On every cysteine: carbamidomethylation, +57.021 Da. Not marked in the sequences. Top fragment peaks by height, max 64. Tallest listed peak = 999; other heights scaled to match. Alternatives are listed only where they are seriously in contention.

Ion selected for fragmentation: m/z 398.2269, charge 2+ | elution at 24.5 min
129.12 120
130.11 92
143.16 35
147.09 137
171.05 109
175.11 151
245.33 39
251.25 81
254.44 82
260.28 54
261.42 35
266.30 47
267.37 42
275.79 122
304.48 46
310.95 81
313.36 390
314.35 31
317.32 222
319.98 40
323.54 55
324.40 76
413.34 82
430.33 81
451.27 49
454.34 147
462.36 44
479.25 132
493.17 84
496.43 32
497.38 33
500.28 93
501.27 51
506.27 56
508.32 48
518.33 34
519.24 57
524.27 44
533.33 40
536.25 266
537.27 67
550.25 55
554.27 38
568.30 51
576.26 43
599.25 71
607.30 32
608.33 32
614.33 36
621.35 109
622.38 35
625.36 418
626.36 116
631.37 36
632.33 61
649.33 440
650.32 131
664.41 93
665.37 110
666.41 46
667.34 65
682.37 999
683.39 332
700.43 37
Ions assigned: {"147.09": "y1", "260.28": "y2", "317.32": "y3", "454.34": "y4", "568.30": "y5", "625.36": "y6", "313.36": "y6++", "682.37": "y7", "171.05": "b2", "479.25": "b5", "536.25": "b6", "649.33": "b7", "129.12": "y1-H2O", "607.30": "y6-H2O", "608.33": "y6-NH3", "665.37": "y7-NH3", "518.33": "b6-H2O", "519.24": "b6-NH3", "631.37": "b7-H2O", "632.33": "b7-NH3", "143.16": "a2", "451.27": "a5", "621.35": "a7", "537.27": "b6 13C", "626.36": "y6 13C", "650.32": "b7 13C", "666.41": "y7-NH3 13C", "683.39": "y7 13C"}
Sequence: LGGNHGIK, 0.99
Modified residues: none; Formula: C34H58N12O10; Theoretical neutral mass: 794.4399 Da; Error: -0.8 ppm; Measured neutral mass: 794.439 Da

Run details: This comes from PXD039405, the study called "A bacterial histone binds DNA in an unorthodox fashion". The sample: organism: Bdellovibrio bacteriovorus; material: cells; extract: sucrose gradient top fraction (soluble cytosolic proteins); method: LTQ Orbitrap Velos, CID, 120 min stepped gradient. The digest was prepared with trypsin. The technique used to fragment the peptides was CID. Low-resolution MS/MS; allow 0.5 m/z on fragment masses.